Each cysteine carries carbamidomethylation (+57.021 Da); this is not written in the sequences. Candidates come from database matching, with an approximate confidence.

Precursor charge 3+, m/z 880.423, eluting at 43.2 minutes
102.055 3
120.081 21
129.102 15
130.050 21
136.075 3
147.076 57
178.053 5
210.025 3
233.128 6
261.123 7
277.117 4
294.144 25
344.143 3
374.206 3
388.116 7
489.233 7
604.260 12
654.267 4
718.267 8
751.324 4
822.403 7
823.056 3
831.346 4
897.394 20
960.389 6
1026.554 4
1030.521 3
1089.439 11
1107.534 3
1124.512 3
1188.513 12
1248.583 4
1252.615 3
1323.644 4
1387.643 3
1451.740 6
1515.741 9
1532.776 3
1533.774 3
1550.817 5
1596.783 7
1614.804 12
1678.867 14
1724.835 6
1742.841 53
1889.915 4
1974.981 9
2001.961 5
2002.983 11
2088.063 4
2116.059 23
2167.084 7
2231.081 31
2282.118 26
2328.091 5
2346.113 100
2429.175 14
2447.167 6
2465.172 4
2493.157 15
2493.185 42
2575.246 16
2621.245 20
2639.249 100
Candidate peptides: {"(pyro)-QEM(ox)SKDLEEVKAKVQPYLDDFQ": 0.99}
Chemical formula: C116H179N27O41S
Intensity explained: 87%
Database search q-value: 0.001
Protein match: Apolipoprotein A-I (APOA1, P02647)
Protein positions: 108-129
Species: Homo sapiens
Measured neutral mass: 2638.247 Da
Labelled peaks:
2346.113,b20
2639.249,prec
147.076,y1
1742.841,b15
2493.185,b21
2231.081,b19
2282.118,b20-CH4SO
294.144,y2
2116.059,b18
120.081,imm(F)
130.050,y1-NH3
897.394,y7
2429.175,b21-CH4SO
1678.867,b15-CH4SO
604.260,int(PYLDD)
1188.513,b10
1614.804,b14
1089.439,b9
2002.983,b17
1974.981,a17
1515.741,b13
718.267,b6
261.123,int(PY)
388.116,b3
489.233,int(PYLD)
2167.084,b19-CH4SO
1596.783,b14-H2O
1724.835,b15-H2O
960.389,b8
233.128,int(PY-CO)
1451.740,y12
1550.817,y13
2328.091,b20-H2O
1323.644,y11
831.346,b7
277.117,y2-NH3
751.324,int(PYLDDF)
2465.172,a21
2088.063,a18
654.267,b6-CH4SO
136.075,imm(Y)
1533.774,y13-NH3
374.206,int(PYL)
1252.615,y10
1124.512,y9
1387.643,b12
1107.534,b19-NH3++
344.143,int(LDD)
102.055,imm(E)

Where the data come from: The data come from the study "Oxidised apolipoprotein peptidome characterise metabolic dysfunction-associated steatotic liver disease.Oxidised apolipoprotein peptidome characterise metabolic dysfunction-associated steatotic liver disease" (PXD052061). The sample comes from Homo sapiens. Conditions of this sample: material: serum. The peptides under study were measured in the absence of a protease digestion step. Analysis was carried out on Q Exactive.